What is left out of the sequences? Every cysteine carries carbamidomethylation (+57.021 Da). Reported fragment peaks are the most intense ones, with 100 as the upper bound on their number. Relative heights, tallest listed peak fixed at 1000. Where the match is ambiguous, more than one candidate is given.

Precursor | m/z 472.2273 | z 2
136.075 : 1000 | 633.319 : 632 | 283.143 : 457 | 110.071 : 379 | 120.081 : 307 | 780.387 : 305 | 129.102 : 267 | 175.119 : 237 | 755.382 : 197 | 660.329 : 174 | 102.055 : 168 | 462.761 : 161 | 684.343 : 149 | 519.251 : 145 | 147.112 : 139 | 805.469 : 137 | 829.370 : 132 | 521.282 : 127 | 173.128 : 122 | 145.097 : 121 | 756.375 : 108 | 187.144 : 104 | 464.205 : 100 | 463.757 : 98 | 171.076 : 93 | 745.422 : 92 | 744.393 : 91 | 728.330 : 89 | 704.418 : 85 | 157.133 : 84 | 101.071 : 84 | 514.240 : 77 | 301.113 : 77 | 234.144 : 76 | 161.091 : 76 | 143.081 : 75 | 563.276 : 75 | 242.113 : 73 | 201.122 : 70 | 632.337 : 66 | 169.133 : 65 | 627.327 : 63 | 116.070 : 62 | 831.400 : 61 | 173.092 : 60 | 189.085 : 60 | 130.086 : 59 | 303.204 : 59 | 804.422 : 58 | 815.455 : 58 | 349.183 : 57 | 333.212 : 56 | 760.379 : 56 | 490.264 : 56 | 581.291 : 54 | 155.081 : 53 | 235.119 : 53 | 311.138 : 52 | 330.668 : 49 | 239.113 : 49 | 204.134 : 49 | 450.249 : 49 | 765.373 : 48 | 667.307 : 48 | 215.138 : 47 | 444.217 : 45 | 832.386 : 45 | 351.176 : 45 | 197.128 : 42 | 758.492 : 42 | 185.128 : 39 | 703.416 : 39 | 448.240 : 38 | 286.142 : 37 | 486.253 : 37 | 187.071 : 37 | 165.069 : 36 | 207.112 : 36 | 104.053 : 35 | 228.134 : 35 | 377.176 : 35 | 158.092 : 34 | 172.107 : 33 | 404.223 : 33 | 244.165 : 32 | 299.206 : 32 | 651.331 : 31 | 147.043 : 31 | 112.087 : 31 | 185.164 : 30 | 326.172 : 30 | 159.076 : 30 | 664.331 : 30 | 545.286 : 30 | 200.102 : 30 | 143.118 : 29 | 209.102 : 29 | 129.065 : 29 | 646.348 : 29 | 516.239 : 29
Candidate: YFGQDVSK (99%)
Chemical formula: C43H62N10O14
Calculated monoisotopic mass: 942.4447 Da
Matched intensity: 37%
Cleavages seen: 6 of 7
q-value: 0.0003
Explained peaks:
101.07: imm(Q)
120.08: imm(F)
129.10: y1-H2O+
130.09: y1-NH3+
136.08: imm(Y)
147.11: y1+
234.14: y2+
283.14: a2+
301.11: internal GQD
311.14: b2+
333.21: y3+
448.24: y4+
633.32: y6+
780.39: y7+
Apparently also in the isolation window: AHAAYLEPVDSSR, charge 3, m/z 472.57; its peaks: y1+ 175.12, b2+ 209.10, y3+ 349.18, b4+ 351.18, y4+ 464.21, b5+ 514.24, y5+ 563.28, b6+ 627.33, y6+ 660.33

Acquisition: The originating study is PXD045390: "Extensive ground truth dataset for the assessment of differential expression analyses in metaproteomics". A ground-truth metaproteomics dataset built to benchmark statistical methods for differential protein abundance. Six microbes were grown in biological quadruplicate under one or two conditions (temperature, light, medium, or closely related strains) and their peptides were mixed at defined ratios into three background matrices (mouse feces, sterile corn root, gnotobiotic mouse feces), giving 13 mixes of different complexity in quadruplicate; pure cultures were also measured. Enzyme: trypsin. MS2 spectra: HCD, acquired on Orbitrap Exploris 480.